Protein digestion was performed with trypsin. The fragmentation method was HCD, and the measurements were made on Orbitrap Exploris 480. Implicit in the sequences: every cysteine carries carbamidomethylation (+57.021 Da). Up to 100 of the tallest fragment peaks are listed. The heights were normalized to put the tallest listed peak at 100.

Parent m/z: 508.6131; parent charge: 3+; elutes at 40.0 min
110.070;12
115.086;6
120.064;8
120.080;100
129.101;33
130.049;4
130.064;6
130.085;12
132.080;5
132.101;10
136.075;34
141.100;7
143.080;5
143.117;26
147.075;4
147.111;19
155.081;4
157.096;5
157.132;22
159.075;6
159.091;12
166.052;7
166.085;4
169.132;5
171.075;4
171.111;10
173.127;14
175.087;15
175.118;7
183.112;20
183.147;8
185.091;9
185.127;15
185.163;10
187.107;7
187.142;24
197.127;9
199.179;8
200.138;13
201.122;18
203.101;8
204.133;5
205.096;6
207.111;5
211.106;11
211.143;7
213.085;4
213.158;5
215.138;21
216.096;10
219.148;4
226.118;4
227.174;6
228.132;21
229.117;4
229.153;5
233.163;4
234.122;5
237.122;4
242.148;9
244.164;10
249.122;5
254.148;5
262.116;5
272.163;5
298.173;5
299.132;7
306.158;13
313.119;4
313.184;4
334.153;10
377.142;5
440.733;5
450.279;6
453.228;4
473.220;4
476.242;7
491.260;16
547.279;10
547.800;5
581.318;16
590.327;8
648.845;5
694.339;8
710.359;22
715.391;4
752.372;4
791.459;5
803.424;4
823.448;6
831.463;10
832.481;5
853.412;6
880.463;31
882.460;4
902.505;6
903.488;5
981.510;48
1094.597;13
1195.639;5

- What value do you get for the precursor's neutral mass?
  Evaluating 3 × (m/z − 1.00728) gives 1522.817 Da.

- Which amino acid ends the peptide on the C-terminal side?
  Lysine [K].

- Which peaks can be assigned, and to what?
  120.08 (imm. F) | 129.10 (y1-H2O) | 130.09 (y1-NH3) | 147.11 (y1) | 200.14 (a2) | 211.11 (b2-NH3) | 228.13 (b2) | 440.73 (y7++) | 450.28 (y3) | 491.26 (y8++) | 547.80 (y9++) | 581.32 (y4) | 648.85 (y11++) | 710.36 (y5) | 823.45 (y6) | 880.46 (y7) | 981.51 (y8) | 1094.60 (y9) | 1195.64 (y10)

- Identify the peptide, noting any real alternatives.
    LNTTITGLEMFRK	99%